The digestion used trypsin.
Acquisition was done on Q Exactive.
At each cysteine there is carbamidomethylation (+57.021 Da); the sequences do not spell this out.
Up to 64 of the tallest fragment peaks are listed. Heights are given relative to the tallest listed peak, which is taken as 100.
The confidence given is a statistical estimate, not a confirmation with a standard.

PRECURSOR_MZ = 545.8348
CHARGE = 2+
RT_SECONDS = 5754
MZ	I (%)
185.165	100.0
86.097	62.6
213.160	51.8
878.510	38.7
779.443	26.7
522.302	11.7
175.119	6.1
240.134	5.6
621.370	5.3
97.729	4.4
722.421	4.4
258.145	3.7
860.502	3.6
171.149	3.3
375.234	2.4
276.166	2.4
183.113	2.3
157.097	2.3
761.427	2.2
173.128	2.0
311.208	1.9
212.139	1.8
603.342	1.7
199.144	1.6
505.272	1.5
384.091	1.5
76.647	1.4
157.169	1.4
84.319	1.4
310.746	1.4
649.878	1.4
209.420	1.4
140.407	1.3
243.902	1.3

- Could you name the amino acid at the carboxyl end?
  R (arginine).

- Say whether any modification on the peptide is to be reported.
  No, nothing to report.

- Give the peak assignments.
  175.119: y1; 276.166: y2; 375.234: y3; 522.302: y4; 621.370: y5; 722.421: y6; 779.443: y7; 878.510: y8; 213.160: b2; 505.272: y4-NH3; 761.427: y7-H2O; 860.502: y8-H2O; 185.165: a2; 157.097: internal VG; 171.149: internal VV-CO; 199.144: internal VV; 240.134: internal VGT-H2O; 258.145: internal VGT; 86.097: L/I immonium

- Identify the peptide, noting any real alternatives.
  LVVGTVFVTR (confident, 99%)

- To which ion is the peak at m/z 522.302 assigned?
  The peak at m/z 522.302 comes from y4, that is, the last 4 residues (FVTR), charge 1+.

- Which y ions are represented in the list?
  y1, y2, y3, y4, y5, y6, y7 and y8.

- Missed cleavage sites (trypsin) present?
  It has none.

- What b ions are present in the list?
  b2.